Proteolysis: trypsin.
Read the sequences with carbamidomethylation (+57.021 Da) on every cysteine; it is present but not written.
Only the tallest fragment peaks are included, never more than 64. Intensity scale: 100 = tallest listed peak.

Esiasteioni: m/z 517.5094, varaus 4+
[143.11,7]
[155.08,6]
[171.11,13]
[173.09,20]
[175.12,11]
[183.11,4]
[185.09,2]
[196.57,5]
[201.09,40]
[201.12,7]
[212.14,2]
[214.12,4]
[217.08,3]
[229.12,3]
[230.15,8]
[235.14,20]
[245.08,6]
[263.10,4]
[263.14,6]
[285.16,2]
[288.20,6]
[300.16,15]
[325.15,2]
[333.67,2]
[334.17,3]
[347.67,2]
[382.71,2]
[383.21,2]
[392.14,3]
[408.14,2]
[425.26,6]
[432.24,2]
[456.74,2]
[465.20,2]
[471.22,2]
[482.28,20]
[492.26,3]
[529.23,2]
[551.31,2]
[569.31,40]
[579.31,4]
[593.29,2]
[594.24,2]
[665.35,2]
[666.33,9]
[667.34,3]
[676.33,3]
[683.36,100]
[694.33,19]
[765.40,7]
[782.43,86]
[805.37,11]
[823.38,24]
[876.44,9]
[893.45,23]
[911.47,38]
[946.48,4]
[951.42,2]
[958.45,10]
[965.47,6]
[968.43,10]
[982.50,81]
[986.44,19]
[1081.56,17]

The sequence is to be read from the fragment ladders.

The precursor has m/z 517.5094 and charge 4+, which gives a neutral mass of 2066.008 Da.

The y ions, taken from the C-terminus, build up from water plus a proton (19.018):
y1 175.12: +156.10 = R
y2 288.20: +113.08 = L/I
y3 425.26: +137.06 = H
y4 482.28: +57.02 = G
y5 569.31: +87.03 = S
y6 683.36: +114.05 = N
y7 782.43: +99.07 = V
y8 911.47: +129.04 = E
y9 982.50: +71.03 = A
y10 1081.56: +99.06 = V
End of the y ladder to MH+: 985.46 = a gap of unknown composition

The b series is read from the N-terminus and starts from a proton (1.007):
b2 230.15: +229.14 = possibly K + T (order not shown)
b4 432.24: +202.09 = possibly A + M, or T + T (order not shown)
b5 579.31: +147.07 = F
b7 823.38: +244.07 = possibly D + E, or M(+15.99) + P (order not shown)
b8 986.44: +163.06 = Y

Combined: [229.14 Da][202.09 Da]F[244.07 Da]YVAEVNSGHLR. These steps give only the mass of each gap. L = Leu or Ile.

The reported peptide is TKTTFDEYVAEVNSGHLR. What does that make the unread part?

Gap 229.14 -> TK (229.143)
Gap 202.09 -> TT (202.095)
Gap 244.07 -> DE (244.070)
Whole peptide: calculated 2066.007 Da, measured 2066.008.

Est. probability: 0.99
Interpreted peaks: 683.36 is y6, 782.43 is y7, 982.50 is y9, 569.31 is y5, 201.09 is internal AE, 911.47 is y8, 823.38 is b7, 893.45 is y8-H2O, 235.14 is internal YV-CO, 173.09 is internal AE-CO, 482.28 is y4, 986.44 is b8, 1081.56 is y10, 300.16 is internal VAE, 171.11 is internal VA, 175.12 is y1, 805.37 is b7-H2O, 968.43 is b8-H2O, 958.45 is a8, 666.33 is y6-NH3, 230.15 is b2, 201.12 is internal EV-CO, 765.40 is y7-NH3, 288.20 is y2, 245.08 is internal DE, 425.26 is y3, 965.47 is y9-NH3, 263.14 is internal YV, 214.12 is internal VN, 263.10 is internal FD, 579.31 is b5, 392.14 is internal FDE, 676.33 is b6-H2O, 217.08 is internal DE-CO, 229.12 is internal EV, 334.17 is internal YVA, 408.14 is internal DEY, 383.21 is y7-NH3++, 285.16 is y5++, 382.71 is y7-H2O++, 347.67 is b6++, 333.67 is y6-NH3++, 212.14 is b2-H2O, 665.35 is y6-H2O, 465.20 is internal TTFD, 432.24 is b4